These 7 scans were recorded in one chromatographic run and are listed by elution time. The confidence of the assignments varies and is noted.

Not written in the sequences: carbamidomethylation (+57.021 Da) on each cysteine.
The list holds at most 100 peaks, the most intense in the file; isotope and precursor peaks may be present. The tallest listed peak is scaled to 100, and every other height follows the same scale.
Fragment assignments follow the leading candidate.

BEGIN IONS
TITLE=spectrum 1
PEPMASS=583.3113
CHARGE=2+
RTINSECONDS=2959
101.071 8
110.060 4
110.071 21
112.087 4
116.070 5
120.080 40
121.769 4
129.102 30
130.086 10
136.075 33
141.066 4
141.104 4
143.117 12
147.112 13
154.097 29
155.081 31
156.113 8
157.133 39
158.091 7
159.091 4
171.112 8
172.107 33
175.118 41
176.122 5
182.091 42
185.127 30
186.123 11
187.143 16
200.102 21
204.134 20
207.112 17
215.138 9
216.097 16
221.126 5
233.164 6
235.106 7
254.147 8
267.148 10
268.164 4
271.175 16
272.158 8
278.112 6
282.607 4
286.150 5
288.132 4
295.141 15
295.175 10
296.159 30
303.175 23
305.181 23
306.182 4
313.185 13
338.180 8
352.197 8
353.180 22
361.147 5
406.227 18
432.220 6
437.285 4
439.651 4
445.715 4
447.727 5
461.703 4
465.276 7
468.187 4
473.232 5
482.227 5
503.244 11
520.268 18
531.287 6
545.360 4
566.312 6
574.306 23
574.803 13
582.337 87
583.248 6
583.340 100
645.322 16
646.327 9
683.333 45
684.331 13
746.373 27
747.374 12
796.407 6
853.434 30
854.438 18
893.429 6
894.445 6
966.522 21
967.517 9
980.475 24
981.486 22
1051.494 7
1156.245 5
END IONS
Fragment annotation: 175.118 -> y(1)+, 303.175 -> y(2)+, 432.220 -> y(3)+, 531.287 -> y(4)+, 645.322 -> y(5)+, 746.373 -> y(6)+, 893.429 -> y(7)+, 980.475 -> y(8)+, 1051.494 -> y(9)+, 185.127 -> b(2)+, 272.158 -> b(3)+, 520.268 -> b(5)+, 158.091 -> y(1)-NH3+, 286.150 -> y(2)-NH3+, 482.227 -> y(8)-NH3++, 254.147 -> b(3)-H2O+, 157.133 -> a(2)+, 101.071 -> imm(Q), 112.087 -> imm(R-NH3), 120.080 -> imm(F), 176.122 -> y(1)+ isotope, 646.327 -> y(5)+ isotope, 747.374 -> y(6)+ isotope, 981.486 -> y(8)+ isotope
Match: IASFTNVEQR as its M+1 isotope (probable, 90%)

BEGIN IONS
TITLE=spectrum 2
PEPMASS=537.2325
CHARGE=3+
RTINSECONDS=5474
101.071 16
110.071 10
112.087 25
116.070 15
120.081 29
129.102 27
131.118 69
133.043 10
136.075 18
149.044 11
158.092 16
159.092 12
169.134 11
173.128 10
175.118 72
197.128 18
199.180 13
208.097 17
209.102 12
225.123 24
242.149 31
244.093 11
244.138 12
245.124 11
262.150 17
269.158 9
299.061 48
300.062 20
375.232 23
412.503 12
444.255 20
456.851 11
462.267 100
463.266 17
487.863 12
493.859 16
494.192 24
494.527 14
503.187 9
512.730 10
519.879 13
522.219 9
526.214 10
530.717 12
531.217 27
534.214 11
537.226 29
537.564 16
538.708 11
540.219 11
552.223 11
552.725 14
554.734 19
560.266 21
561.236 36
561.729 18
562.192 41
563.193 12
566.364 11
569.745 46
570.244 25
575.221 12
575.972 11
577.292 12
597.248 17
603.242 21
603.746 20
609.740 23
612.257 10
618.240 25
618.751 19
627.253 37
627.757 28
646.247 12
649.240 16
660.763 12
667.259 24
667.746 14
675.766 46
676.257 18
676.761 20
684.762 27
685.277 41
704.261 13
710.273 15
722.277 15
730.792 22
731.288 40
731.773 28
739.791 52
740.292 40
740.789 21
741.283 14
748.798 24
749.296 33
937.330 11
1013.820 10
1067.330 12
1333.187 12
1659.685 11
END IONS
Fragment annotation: 175.118 -> y(1)+, 262.150 -> y(2)+, 375.232 -> y(3)+, 462.267 -> y(4)+, 512.730 -> y(8)++, 569.745 -> y(9)++, 627.253 -> y(10)++, 684.762 -> y(11)++, 456.851 -> y(11)+++, 748.798 -> y(12)++, 242.149 -> b(2)+, 158.092 -> y(1)-NH3+, 244.138 -> y(2)-H2O+, 245.124 -> y(2)-NH3+, 444.255 -> y(4)-H2O+, 561.236 -> y(9)-NH3++, 618.240 -> y(10)-H2O++, 618.751 -> y(10)-NH3++, 675.766 -> y(11)-H2O++, 676.257 -> y(11)-NH3++, 739.791 -> y(12)-H2O++, 225.123 -> b(2)-NH3+, 531.217 -> precursor-H2O+++, 537.226 -> precursor+++, 101.071 -> imm(Q), 112.087 -> imm(R-NH3), 120.081 -> imm(F), 136.075 -> imm(Y), 463.266 -> y(4)+ isotope, 537.564 -> precursor+++ isotope, 570.244 -> y(9)++ isotope, 627.757 -> y(10)++ isotope, 676.761 -> y(11)-NH3++ isotope, 740.292 -> y(12)-H2O++ isotope, 740.789 -> y(12)-H2O++ 2nd isotope, 741.283 -> y(12)-H2O++ 3rd isotope, 749.296 -> y(12)++ isotope
Match: IQDDNVYFDSLSR with a calcium ion in place of two protons (+37.947 Da); the site is not settled (probable, 90%)

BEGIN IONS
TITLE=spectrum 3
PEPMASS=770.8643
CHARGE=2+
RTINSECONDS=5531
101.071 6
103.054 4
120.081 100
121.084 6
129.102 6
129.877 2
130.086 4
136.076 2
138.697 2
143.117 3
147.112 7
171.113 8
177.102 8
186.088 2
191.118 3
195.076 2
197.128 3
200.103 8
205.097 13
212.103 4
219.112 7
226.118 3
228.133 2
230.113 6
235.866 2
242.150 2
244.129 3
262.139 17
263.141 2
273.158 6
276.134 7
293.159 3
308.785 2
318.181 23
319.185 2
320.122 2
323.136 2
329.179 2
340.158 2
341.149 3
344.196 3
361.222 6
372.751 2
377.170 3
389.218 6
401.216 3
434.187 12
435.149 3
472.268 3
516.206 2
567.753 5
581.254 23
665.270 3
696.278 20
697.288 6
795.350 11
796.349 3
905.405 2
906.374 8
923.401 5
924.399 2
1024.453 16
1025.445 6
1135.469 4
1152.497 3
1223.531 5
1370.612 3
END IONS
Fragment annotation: 147.112 -> y(1)+, 262.139 -> y(2)+, 377.170 -> y(3)+, 434.187 -> y(4)+, 581.254 -> y(5)+, 696.278 -> y(6)+, 795.350 -> y(7)+, 923.401 -> y(8)+, 1024.453 -> y(9)+, 1152.497 -> y(10)+, 1370.612 -> y(12)+, 171.113 -> b(2)+, 318.181 -> b(3)+, 389.218 -> b(4)+, 129.102 -> y(1)-H2O+, 130.086 -> y(1)-NH3+, 244.129 -> y(2)-H2O+, 905.405 -> y(8)-H2O+, 906.374 -> y(8)-NH3+, 567.753 -> y(10)-H2O++, 143.117 -> a(2)+, 361.222 -> a(4)+, 177.102 -> int. GF-CO, 191.118 -> int. FA-CO, 200.103 -> int. AQ, 205.097 -> int. GF, 212.103 -> int. QT-H2O, 219.112 -> int. FA, 228.133 -> int. QV, 230.113 -> int. QT, 276.134 -> int. GFA, 320.122 -> int. DFG, 329.179 -> int. TQV, 435.149 -> int. DFGD, 101.071 -> imm(Q), 120.081 -> imm(F), 121.084 -> imm(F) isotope, 263.141 -> y(2)+ isotope, 319.185 -> b(3)+ isotope, 697.288 -> y(6)+ isotope, 796.349 -> y(7)+ isotope, 924.399 -> y(8)+ isotope
Match: LGFAQTQVDFGDDK (likely, 75%) / none of these (unlikely, 25%)

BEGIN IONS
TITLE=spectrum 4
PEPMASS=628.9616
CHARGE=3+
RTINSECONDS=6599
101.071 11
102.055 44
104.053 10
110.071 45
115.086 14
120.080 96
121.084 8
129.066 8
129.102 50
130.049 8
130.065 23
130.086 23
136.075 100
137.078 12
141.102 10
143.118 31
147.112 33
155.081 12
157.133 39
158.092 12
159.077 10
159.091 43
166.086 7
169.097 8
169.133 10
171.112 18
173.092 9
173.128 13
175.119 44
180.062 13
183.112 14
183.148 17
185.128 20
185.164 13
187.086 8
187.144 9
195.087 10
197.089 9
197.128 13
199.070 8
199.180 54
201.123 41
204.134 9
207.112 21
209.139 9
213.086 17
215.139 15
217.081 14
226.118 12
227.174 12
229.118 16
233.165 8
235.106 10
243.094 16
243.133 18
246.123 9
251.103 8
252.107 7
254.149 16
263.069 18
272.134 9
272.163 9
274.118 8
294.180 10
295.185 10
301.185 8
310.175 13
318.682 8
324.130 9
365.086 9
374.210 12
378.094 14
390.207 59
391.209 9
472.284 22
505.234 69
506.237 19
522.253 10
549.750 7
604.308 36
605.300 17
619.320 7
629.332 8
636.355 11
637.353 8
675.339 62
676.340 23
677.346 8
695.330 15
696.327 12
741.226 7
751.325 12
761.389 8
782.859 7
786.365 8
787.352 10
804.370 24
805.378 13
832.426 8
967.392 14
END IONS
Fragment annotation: 175.119 -> y(1)+, 390.207 -> y(3)+, 505.234 -> y(4)+, 604.308 -> y(5)+, 675.339 -> y(6)+, 804.370 -> y(7)+, 227.174 -> b(2)+, 374.210 -> b(3)+, 751.325 -> b(6)+, 967.392 -> b(8)+, 158.092 -> y(1)-NH3+, 272.134 -> y(2)-NH3+, 786.365 -> y(7)-H2O+, 787.352 -> y(7)-NH3+, 199.180 -> a(2)+, 378.094 -> int. M(ox)DD, 102.055 -> imm(E), 104.053 -> imm(M), 120.080 -> imm(F), 121.084 -> imm(F) isotope, 391.209 -> y(3)+ isotope, 506.237 -> y(4)+ isotope, 676.340 -> y(6)+ isotope, 677.346 -> y(6)+ 2nd isotope, 805.378 -> y(7)+ isotope
Match: LIM(ox)DDFTDLEAVDTNR as its M+1 isotope (confident, 99%)

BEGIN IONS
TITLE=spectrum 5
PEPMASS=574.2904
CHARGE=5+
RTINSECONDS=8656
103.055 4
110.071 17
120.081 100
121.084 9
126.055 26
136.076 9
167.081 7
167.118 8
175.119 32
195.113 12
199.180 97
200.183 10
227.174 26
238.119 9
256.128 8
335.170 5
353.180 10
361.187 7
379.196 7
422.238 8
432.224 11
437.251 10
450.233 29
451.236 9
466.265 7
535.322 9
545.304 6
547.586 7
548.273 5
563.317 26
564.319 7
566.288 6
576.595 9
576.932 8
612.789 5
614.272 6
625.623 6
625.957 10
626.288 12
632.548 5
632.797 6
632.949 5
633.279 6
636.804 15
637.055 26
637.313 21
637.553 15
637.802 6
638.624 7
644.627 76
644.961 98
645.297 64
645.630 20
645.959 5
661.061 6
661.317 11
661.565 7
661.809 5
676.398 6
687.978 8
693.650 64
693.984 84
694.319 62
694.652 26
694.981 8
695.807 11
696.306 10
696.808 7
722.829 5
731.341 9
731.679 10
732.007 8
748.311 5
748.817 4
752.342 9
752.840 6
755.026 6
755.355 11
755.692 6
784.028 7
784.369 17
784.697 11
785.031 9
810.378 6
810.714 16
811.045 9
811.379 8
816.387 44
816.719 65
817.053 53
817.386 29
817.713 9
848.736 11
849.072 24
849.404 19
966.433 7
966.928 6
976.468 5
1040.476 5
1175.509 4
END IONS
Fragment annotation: nothing assigned
Match: unassigned

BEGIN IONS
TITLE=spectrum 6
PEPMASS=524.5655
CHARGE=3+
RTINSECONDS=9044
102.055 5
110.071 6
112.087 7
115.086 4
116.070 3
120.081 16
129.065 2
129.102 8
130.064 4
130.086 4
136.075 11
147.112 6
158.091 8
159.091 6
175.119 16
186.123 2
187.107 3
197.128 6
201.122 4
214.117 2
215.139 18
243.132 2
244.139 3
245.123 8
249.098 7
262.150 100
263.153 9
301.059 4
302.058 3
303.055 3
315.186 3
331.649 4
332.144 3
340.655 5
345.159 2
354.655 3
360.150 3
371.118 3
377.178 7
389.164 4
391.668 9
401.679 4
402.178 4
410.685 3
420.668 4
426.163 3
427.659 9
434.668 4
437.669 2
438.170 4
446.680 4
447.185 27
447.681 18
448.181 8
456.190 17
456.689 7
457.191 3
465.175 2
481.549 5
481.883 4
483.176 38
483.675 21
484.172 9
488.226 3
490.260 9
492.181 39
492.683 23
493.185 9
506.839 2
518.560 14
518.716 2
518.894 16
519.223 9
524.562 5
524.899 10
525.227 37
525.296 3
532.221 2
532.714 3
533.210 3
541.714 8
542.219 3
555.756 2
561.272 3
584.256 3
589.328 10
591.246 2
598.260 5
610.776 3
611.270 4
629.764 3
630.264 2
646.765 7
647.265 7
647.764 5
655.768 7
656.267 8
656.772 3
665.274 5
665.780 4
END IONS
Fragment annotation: 175.119 -> y(1)+, 262.150 -> y(2)+, 377.178 -> y(3)+, 490.260 -> y(4)+, 589.328 -> y(5)+, 629.764 -> y(10)++, 665.274 -> y(11)++, 481.549 -> y(12)+++, 243.132 -> b(2)+, 158.091 -> y(1)-NH3+, 244.139 -> y(2)-H2O+, 245.123 -> y(2)-NH3+, 360.150 -> y(3)-NH3+, 656.267 -> y(11)-H2O++, 102.055 -> a(1)+, 215.139 -> a(2)+, 518.560 -> precursor-H2O+++, 518.894 -> precursor-NH3+++, 524.562 -> precursor+++, 112.087 -> imm(R-NH3), 159.091 -> imm(W), 263.153 -> y(2)+ isotope, 481.883 -> y(12)+++ isotope, 519.223 -> precursor-NH3+++ isotope, 630.264 -> y(10)++ isotope, 656.772 -> y(11)-H2O++ isotope, 665.780 -> y(11)++ isotope
Match: ELAGWICDVLDSR plus a calcium ion in place of two protons (+37.947 Da), site not determined (probable, 90%)

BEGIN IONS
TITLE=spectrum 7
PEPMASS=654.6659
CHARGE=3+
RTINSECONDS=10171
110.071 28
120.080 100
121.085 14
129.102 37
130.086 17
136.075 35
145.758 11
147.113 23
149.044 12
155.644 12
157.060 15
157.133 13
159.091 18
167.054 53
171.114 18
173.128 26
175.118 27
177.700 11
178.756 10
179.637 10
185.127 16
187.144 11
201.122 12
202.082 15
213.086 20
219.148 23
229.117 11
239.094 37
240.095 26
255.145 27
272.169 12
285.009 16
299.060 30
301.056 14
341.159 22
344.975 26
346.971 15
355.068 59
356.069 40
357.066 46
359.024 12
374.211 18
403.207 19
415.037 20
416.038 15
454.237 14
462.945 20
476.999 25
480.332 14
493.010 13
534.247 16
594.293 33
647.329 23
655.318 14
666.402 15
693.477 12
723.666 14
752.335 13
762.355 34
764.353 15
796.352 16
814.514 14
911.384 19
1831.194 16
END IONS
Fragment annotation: 175.118 -> y(1)+, 272.169 -> y(2)+, 403.207 -> y(3)+, 534.247 -> y(4)+, 647.329 -> y(5)+, 762.355 -> y(6)+, 185.127 -> b(2)+, 255.145 -> y(2)-NH3+, 157.133 -> a(2)+, 120.080 -> imm(F), 121.085 -> imm(F) isotope
Match: IADTNPDLIFVDIMMPR as its M+1 isotope (probable, 85%) / IADTN(deam)PDLIFVDIMMPR (unlikely, 5%)
A deamidated peptide is hard to tell from a heavier isotope of the unmodified one.

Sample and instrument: Proteins were cut into peptides with trypsin. Instrument used: Q Exactive. Fragmentation used: HCD.